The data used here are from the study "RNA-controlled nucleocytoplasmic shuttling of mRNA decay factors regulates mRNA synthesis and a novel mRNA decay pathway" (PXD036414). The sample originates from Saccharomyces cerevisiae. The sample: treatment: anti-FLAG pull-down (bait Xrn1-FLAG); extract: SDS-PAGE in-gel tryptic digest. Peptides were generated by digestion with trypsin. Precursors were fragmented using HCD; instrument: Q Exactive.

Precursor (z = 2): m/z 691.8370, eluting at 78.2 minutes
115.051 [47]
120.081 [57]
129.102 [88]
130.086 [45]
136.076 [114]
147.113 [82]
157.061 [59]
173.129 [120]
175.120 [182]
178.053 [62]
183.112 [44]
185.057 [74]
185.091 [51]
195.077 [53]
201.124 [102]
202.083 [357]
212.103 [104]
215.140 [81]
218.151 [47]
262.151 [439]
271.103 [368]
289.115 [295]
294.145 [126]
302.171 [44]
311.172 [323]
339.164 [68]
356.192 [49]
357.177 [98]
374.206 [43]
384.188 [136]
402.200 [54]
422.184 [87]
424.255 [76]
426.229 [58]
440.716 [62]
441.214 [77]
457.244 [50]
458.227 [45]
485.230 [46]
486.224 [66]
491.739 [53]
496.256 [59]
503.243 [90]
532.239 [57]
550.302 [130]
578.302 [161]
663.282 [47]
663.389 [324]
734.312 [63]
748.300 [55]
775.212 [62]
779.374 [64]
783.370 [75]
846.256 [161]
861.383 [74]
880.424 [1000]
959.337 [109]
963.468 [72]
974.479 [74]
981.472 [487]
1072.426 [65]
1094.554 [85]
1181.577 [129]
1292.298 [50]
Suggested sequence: SNSITPGTEFMAK
Certainty: 99%
Molecular formula: C59H95N15O21S; Backbone bonds with an ion: 8 of 12; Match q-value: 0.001; Protein: 5'-3' exoribonuclease 1 (XRN1, P22147); Position in protein: 130-142; Protein's organism: Saccharomyces cerevisiae; Neutral mass: 1381.659 Da; Specificity: one end was not made by the enzyme; Order not shown by the fragments: S1-N2, G7-E9, F10-M11
Explained peaks:
immonium F 120.081
y(1)-H2O 129.102
y(1)-NH3 130.086
y(1) 147.113
b(2)-NH3 185.057
y(2)-NH3 201.124
b(2) 202.083
int IT 215.140
y(2) 218.151
b(3)-H2O 271.103
b(3) 289.115
int SIT 302.171
int TPGT 357.177
a(4) 374.206
b(4)-H2O 384.188
b(4) 402.200
y(8)++ 440.716
b(5)-H2O 485.230
b(5)-NH3 486.224
y(4) 496.256
b(5) 503.243
int PGTEF 532.239
int PGTEFM 663.282
y(7) 783.370
y(8) 880.424
y(9)-H2O 963.468
y(9) 981.472
y(10) 1094.554
y(11) 1181.577